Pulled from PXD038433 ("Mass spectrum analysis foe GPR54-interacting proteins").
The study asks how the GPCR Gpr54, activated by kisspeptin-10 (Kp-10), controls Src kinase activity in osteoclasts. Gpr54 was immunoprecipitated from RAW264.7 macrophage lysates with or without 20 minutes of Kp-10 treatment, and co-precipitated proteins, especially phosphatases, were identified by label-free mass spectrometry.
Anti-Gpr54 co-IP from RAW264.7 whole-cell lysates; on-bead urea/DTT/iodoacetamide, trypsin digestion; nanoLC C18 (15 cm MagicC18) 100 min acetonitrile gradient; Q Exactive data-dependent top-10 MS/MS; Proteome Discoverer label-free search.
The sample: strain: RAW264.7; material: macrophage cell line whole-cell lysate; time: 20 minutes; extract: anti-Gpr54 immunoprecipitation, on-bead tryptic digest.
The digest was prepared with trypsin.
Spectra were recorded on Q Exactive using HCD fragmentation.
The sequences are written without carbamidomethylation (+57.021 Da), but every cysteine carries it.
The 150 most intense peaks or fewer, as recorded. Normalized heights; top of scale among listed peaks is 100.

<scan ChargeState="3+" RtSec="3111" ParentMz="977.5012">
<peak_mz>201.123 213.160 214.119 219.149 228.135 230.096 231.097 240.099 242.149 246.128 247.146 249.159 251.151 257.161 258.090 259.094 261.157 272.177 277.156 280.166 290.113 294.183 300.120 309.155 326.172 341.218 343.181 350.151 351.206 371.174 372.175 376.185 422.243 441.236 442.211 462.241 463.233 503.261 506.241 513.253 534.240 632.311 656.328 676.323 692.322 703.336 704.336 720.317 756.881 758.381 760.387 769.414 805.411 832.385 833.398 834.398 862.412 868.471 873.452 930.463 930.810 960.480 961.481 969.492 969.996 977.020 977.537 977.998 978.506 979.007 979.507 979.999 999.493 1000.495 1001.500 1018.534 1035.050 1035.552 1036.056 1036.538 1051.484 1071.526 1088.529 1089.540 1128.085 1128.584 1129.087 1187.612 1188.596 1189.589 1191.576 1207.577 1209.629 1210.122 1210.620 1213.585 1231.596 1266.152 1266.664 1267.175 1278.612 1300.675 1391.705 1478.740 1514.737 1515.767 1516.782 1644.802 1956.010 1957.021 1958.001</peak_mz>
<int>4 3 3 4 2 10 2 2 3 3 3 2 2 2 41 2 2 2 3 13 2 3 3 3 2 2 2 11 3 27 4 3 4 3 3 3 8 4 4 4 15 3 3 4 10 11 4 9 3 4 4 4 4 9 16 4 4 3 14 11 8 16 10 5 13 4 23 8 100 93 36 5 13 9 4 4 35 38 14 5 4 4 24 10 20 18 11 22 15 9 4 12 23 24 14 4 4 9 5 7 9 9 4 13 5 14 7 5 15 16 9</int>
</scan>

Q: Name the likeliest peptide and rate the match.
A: AAPCIYWLPLTESQIVQKEAEQAER
Confidence in the match: 0.99
Other contenders: -

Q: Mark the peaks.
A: 503.261 -> y4, 632.311 -> y5, 703.336 -> y6, 832.385 -> y7, 960.480 -> y8, 1088.529 -> y9, 1187.612 -> y10, 1300.675 -> y11, 1515.767 -> y13, 758.381 -> y13++, 1644.802 -> y14, 873.452 -> y15++, 1956.010 -> y17, 1035.050 -> y18++, 1128.085 -> y19++, 1209.629 -> y20++, 1266.152 -> y21++, 513.253 -> b5, 676.323 -> b6, 1071.526 -> y9-NH3, 969.492 -> y17-H2O++, 969.996 -> y17-NH3++, 213.160 -> internal-IV, 228.135 -> internal-VQ, 230.096 -> internal-PC-CO, 231.097 -> internal-TE, 242.149 -> internal-QI, 249.159 -> internal-IY-CO, 257.161 -> internal-QK, 258.090 -> internal-PC, 277.156 -> internal-IY, 341.218 -> internal-QIV, 350.151 -> internal-YW, 371.174 -> internal-PCI, 441.236 -> internal-PLTE, 442.211 -> internal-APCI, 463.233 -> internal-IYW, 534.240 -> internal-PCIY, 656.328 -> internal-PLTESQ, 720.317 -> internal-PCIYW, 833.398 -> internal-PCIYWL, 259.094 -> internal-PC 13C, 372.175 -> internal-PCI 13C, 704.336 -> y6 13C, 834.398 -> internal-PCIYWL 13C, 961.481 -> y8 13C, 1035.552 -> y18++ 13C, 1036.056 -> y18++ 13C2, 1089.540 -> y9 13C, 1128.584 -> y19++ 13C, 1129.087 -> y19++ 13C2, 1210.122 -> y20++ 13C, 1210.620 -> y20++ 13C2, 1266.664 -> y21++ 13C, 1267.175 -> y21++ 13C2, 1516.782 -> y13 13C, 1957.021 -> y17 13C

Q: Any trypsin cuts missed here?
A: 1, on the C-terminal side of K18.

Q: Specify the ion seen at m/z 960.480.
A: The peak at m/z 960.480 belongs to y8, i.e. the last 8 residues (KEAEQAER), charge 1+.

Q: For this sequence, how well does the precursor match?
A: The m/z should be 977.4954 in theory, so the error is +5.9 ppm.